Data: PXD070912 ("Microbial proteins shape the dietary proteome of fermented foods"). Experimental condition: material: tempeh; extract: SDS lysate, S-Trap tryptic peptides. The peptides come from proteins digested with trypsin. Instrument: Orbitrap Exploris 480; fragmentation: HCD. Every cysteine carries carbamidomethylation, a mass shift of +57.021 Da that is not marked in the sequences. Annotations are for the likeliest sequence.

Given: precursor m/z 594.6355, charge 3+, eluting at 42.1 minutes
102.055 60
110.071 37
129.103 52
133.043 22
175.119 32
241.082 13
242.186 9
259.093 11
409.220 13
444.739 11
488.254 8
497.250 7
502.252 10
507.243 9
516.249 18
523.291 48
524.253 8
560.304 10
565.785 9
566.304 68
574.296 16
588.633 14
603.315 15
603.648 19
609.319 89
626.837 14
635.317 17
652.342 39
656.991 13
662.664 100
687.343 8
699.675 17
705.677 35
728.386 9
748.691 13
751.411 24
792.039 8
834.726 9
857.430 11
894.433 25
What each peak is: 175.119 (y1 +R); 409.220 (y3 +YA); 652.342 (y5 +KD); 751.411 (y6 +V); 444.739 (y7^2 +H); 488.254 (y8^2 +S); 574.296 (y10^2 +TA); 635.317 (b5); 894.433 (b8 +TAS); 516.249 (b9^2 +H); 565.785 (b10^2 +V); 687.343 (b12^2 +KD); 507.243 (b9-18^2); 588.633 (precursor-18^3); 110.071 (imm H)
Leading candidate: SRIYDTASHVKDYAR
Confidence: almost certain, 99%
Precursor mass error: -0.5 ppm
Matched intensity: 30%
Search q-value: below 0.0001
Neutral mass: 1780.885 Da